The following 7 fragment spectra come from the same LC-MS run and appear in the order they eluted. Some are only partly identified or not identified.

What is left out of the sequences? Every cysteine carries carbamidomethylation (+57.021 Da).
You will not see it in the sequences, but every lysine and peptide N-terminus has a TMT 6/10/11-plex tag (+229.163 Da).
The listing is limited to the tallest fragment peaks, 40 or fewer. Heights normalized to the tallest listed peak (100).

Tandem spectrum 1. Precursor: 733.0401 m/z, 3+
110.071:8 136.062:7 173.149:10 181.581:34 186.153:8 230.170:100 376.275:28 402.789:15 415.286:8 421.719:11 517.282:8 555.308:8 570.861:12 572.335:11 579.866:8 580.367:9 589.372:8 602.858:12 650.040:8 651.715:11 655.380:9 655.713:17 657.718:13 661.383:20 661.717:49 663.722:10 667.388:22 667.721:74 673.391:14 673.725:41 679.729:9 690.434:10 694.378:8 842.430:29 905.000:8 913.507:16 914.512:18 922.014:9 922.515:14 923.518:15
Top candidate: ARDGGSS[Phospho]PTSS[Phospho]AKK selected as M+1, probability 25%; or ARDGGSS[Phospho]PTS[Phospho]SAKK selected as M+1, probability 10%; or ARDGGSS[Phospho]PT[Phospho]SSAKK selected as M+1, probability 10%
Explained peaks for the first candidate:
- 230.170: cleaved tag
- 376.275: y1
- 402.789: y3²⁺
- 421.719: b7-H3PO4²⁺
- 555.308: b3-NH3
- 572.335: b3
- 579.866: y7-H3PO4²⁺
- 580.367: y7-H3PO4²⁺ isotope
- 842.430: b7-H3PO4

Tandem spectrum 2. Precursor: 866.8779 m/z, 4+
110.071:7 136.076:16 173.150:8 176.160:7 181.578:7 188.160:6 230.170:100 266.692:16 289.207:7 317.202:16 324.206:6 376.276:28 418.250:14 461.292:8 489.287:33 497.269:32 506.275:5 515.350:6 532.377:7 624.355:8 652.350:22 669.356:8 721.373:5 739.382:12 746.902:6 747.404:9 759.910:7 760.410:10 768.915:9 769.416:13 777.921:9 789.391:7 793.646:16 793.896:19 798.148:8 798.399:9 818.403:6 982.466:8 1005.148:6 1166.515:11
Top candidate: STAYSENS[Phospho]DIS[Phospho]NNKEDYNS[Phospho]DRK, probability 70%; or STAYSENS[Phospho]DISNNKEDY[Phospho]NS[Phospho]DRK, probability 10%; or STAYSENS[Phospho]DIS[Phospho]NNKEDY[Phospho]NSDRK, probability 10%; or STAYSENSDIS[Phospho]NNKEDY[Phospho]NS[Phospho]DRK, probability 10%
Explained peaks for the first candidate:
- 136.076: imm(Y)
- 230.170: cleaved tag
- 266.692: y2²⁺
- 289.207: a1
- 317.202: b1
- 324.206: y3²⁺
- 376.276: y1
- 418.250: b2
- 461.292: a3
- 489.287: b3
- 497.269: y6-H3PO4²⁺
- 515.350: y2-NH3
- 532.377: y2
- 624.355: a4
- 652.350: b4
- 721.373: b5-H2O
- 739.382: b5
- 982.466: b7
- 1166.515: b9-H3PO4

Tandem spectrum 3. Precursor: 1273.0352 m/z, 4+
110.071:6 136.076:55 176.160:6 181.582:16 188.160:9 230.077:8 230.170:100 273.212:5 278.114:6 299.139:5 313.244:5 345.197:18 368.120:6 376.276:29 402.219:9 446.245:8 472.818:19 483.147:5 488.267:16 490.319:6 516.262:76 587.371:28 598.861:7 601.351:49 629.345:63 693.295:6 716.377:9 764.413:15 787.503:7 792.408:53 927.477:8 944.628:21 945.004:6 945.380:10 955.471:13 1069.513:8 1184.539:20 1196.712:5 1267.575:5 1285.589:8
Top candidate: DGNIYYNDTINDS[Phospho]S[Phospho]NDDYGEDEADDGYNSRDHDKPNK selected as M+1, probability 30%; or DGNIYYNDTINDS[Phospho]SNDDY[Phospho]GEDEADDGYNSRDHDKPNK selected as M+1, probability 15%; or DGNIYYNDTINDSS[Phospho]NDDY[Phospho]GEDEADDGYNSRDHDKPNK selected as M+1, probability 15%
Explained peaks for the first candidate:
- 110.071: imm(H)
- 136.076: imm(Y)
- 230.077: int(ND)
- 230.170: cleaved tag
- 278.114: int(YN)
- 345.197: b1
- 368.120: int(DHD)
- 376.276: y1
- 402.219: b2
- 472.818: y4²⁺
- 488.267: a3
- 490.319: y2
- 516.262: b3
- 587.371: y3
- 598.861: y6²⁺
- 601.351: a4
- 629.345: b4
- 764.413: a5
- 792.408: b5
- 927.477: a6
- 944.628: y4
- 945.004: y12²⁺
- 955.471: b6
- 1069.513: b7
- 1184.539: b8
- 1196.712: y6
- 1267.575: b9-H2O
- 1285.589: b9

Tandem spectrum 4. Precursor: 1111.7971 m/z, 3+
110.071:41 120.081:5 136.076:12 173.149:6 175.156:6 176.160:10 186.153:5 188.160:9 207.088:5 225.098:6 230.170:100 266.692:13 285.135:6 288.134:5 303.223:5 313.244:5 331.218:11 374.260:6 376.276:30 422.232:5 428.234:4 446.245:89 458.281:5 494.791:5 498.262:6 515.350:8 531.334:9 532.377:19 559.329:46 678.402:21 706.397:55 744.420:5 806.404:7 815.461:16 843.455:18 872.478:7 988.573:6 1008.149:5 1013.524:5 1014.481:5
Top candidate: unidentified

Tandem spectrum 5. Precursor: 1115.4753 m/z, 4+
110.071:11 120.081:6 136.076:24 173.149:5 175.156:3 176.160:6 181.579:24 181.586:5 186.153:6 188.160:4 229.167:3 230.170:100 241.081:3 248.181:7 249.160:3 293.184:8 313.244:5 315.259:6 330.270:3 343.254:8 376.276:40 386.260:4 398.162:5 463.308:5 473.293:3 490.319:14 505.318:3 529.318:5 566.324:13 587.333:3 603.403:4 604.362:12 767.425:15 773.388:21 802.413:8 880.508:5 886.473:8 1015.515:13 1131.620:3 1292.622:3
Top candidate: LGEEDLEYNS[Phospho]DNYDKDDYS[Phospho]DEDGNYLYNNK selected as M+2, probability 20%; or LGEEDLEYNS[Phospho]DNYDKDDYSDEDGNY[Phospho]LYNNK selected as M+2, probability 10%; or LGEEDLEYNSDNYDKDDYS[Phospho]DEDGNY[Phospho]LYNNK selected as M+2, probability 10%; or LGEEDLEYNS[Phospho]DNYDKDDY[Phospho]SDEDGNYLYNNK selected as M+2, probability 10%
Explained peaks for the first candidate:
- 136.076: imm(Y)
- 230.170: cleaved tag
- 315.259: a1
- 343.254: b1
- 376.276: y1
- 473.293: y2-NH3
- 490.319: y2
- 529.318: b3
- 587.333: y3-NH3
- 604.362: y3
- 767.425: y4
- 773.388: b5
- 880.508: y5
- 886.473: b6
- 1015.515: b7
- 1292.622: b9

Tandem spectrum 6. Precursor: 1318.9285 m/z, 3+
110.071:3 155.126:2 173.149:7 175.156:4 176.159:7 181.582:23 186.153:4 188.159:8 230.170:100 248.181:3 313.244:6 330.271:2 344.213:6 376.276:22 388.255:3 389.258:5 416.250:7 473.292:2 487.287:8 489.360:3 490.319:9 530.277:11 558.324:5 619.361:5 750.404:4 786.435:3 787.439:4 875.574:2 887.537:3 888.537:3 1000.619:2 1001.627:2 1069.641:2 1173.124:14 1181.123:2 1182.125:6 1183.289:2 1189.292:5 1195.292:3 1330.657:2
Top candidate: no confident match

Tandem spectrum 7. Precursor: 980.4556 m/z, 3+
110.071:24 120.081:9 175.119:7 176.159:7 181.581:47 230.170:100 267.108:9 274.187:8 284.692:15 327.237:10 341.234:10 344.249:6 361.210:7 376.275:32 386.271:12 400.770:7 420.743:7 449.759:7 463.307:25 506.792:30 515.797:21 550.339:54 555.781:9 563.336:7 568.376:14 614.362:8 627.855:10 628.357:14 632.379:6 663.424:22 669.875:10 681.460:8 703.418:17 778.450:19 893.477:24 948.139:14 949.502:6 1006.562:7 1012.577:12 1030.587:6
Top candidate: RIS[Phospho]IFSDLET[Phospho]S[Phospho]TNIDDISSK, probability 40%; or RIS[Phospho]IFSDLETS[Phospho]T[Phospho]NIDDISSK, probability 30%; or RIS[Phospho]IFSDLET[Phospho]ST[Phospho]NIDDISSK, probability 20%
Explained peaks for the first candidate:
- 120.081: imm(F)
- 230.170: cleaved tag
- 284.692: b3-H3PO4²⁺
- 341.234: b4-H3PO4²⁺
- 376.275: y1
- 386.271: b1
- 463.307: y2
- 515.797: b7-H3PO4²⁺
- 550.339: y3
- 555.781: b7-H2O²⁺
- 568.376: b3-H3PO4
- 663.424: y4
- 681.460: b4-H3PO4
- 778.450: y5
- 893.477: y6
- 1006.562: y7
- 1030.587: b7-H3PO4

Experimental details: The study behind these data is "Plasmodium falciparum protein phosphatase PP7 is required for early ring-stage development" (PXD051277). Taxon: Plasmodium falciparum 3D7. Conditions of this sample: strain: 3D7 DiCre PP7-HA:loxP; material: schizonts (saponin-lysed parasite pellet); medium: RPMI 1640 with Albumax II in human erythrocytes; extract: SMOAC phosphopeptide enrichment, basic reversed-phase fractionation; tmt channels: vehicle (DMSO) vs rapamycin-induced PP7 disruption, 5 each; fraction: fraction 4. For digestion, trypsin was used. Tandem mass spectra were obtained on Orbitrap Eclipse by means of HCD fragmentation.